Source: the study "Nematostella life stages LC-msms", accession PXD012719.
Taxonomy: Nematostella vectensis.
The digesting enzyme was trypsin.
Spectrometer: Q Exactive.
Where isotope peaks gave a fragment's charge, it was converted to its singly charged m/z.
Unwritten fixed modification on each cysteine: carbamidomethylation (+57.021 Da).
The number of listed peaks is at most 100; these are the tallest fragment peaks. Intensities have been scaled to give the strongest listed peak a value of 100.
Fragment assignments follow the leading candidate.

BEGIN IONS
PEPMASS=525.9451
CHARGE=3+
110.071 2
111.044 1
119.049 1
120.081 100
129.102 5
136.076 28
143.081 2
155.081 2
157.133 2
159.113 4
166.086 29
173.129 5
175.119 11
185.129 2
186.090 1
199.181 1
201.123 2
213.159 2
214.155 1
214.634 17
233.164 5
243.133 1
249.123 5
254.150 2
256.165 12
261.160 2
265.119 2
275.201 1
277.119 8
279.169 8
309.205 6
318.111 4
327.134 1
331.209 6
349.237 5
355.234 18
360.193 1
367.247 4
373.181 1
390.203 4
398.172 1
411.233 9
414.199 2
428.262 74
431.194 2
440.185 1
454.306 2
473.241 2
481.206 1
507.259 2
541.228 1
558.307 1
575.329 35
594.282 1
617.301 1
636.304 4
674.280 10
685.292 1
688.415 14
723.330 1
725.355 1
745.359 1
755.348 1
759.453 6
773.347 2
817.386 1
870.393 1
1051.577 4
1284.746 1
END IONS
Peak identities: {"y1": 175.119, "y3": 331.209, "y4": 428.262, "y4++": 214.634, "y5": 575.329, "y6": 688.415, "y7": 759.453, "b2": 277.119, "b3": 390.203, "y4-NH3": 411.233, "y5-NH3": 558.307, "b4-H2O": 473.241, "b5-H2O": 636.304, "a2": 249.123, "int. PG": 155.081, "int. AL-CO": 157.133, "int. AL": 185.129, "int. LF-CO": 233.164, "int. EL": 243.133, "int. PGV": 254.150, "int. LF": 261.160, "int. TY": 265.119, "int. YY": 327.134, "int. YYA": 398.172, "F immonium": 120.081, "Y immonium": 136.076}
Leading candidate: FELTYYALFPGVR
Match probability: 99%
Elemental formula: C78H110N16O19
Monoisotopic mass: 1574.8133 Da
Precursor mass error: +0.1 ppm
Explained intensity: 69%
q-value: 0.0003
Source protein: Argininosuccinate synthase (NEMVEDRAFT_v1g173898, A7SSL8)
Protein positions: 131-143
Organism: Nematostella vectensis
Precursor neutral mass: 1574.813 Da
Residues whose order the peaks leave open: F1-E2, T4-Y6, G11-V12